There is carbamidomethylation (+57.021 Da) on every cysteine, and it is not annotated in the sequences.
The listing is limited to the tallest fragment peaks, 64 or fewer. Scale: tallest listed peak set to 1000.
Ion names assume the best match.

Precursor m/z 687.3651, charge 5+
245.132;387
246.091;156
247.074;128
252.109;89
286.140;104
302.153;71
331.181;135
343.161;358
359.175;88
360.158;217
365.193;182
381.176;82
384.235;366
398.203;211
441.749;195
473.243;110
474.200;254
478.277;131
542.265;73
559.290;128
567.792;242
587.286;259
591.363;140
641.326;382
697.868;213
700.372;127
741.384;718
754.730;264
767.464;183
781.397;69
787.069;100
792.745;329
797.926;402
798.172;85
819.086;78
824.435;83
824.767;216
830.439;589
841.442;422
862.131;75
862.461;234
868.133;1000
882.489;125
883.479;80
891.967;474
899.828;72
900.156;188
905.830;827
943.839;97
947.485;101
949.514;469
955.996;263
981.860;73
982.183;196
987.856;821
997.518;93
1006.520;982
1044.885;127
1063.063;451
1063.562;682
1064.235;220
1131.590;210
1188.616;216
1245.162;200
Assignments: 767.464 is y6, 384.235 is y6(2+), 882.489 is y7, 441.749 is y7(2+), 997.518 is y8, 567.792 is y9(2+), 641.326 is y10(2+), 697.868 is y11(2+), 741.384 is y12(2+), 797.926 is y13(2+), 841.442 is y14(2+), 891.967 is y15(2+), 955.996 is y16(2+), 1006.520 is y17(2+), 1063.063 is y18(2+), 1131.590 is y19(2+), 754.730 is y19(3+), 1188.616 is y20(2+), 792.745 is y20(3+), 1245.162 is y21(2+), 830.439 is y21(3+), 868.133 is y22(3+), 905.830 is y23(3+), 949.514 is y24(3+), 987.856 is y25(3+), 1063.562 is y28(3+), 245.132 is b2, 302.153 is b3, 359.175 is b4, 587.286 is b6, 947.485 is y16-NH3(2+), 331.181 is a4, 559.290 is a6, 246.091 is MGG internal, 247.074 is DM internal, 252.109 is NH internal, 286.140 is GLD internal, 343.161 is GGLD internal, 360.158 is LDM internal, 365.193 is LNH internal, 473.243 is LDML internal, 478.277 is ILNH internal
Peptide call: LMGGLDMLILNHITQTSLSLFHDDIHSVRR
Certainty: 99%
PTMs: none
Molecular formula: C150H246N44O44S2
Cleavages seen: 23 of 29
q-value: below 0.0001
Source protein: 11-beta-hydroxysteroid dehydrogenase 1 (Hsd11b1, P50172)
Location: 109-138
Precursor neutral mass: 3431.789 Da
Residues the ladder does not order: L1-M2, I25-R30

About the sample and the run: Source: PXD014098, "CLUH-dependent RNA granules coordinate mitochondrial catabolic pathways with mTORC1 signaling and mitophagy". The sample comes from Mus musculus. Proteins were digested with trypsin. Instrument = Q Exactive; fragmentation = HCD.